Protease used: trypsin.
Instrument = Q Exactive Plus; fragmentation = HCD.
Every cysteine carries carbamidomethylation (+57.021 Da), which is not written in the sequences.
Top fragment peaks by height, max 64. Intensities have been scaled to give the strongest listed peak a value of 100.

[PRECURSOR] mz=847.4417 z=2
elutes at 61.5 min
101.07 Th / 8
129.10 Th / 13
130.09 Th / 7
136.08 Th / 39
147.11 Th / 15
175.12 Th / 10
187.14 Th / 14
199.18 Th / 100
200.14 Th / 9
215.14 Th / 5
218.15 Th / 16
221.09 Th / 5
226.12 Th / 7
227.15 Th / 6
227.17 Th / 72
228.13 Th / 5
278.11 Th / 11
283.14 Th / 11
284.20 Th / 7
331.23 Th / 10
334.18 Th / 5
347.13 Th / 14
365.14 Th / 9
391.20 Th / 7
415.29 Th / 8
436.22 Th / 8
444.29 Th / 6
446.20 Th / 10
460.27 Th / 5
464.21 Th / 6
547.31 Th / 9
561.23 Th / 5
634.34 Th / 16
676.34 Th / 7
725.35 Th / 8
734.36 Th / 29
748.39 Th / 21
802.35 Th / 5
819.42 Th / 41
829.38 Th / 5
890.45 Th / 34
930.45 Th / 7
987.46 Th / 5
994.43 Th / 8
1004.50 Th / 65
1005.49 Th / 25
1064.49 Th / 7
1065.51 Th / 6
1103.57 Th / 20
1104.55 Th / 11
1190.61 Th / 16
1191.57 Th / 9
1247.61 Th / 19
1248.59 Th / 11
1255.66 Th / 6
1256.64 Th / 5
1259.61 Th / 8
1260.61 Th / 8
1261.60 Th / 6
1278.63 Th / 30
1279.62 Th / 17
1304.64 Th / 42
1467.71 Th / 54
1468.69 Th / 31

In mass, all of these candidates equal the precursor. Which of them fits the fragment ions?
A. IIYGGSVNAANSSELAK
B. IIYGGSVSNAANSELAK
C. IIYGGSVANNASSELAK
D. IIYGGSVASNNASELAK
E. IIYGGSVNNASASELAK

A - IIYGGSVNAANSSELAK.

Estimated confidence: 99%
Peak assignments:
129.10,y1-H2O+
130.09,y1-NH3+
136.08,imm. Y
147.11,y1+
199.18,a2+
200.14,y2-H2O+
218.15,y2+
221.09,int(YG)
227.17,b2+
278.11,int(YGG)
331.23,y3+
334.18,int(IYG)
365.14,int(YGGS)
391.20,int(IYGG)
460.27,y4+
547.31,y5+
634.34,y6+
725.35,y15-H2O++
734.36,y15++
748.39,y7+
819.42,y8+
890.45,y9+
987.46,y10-NH3+
1004.50,y10+
1103.57,y11+
1190.61,y12+
1247.61,y13+
1304.64,y14+
1467.71,y15+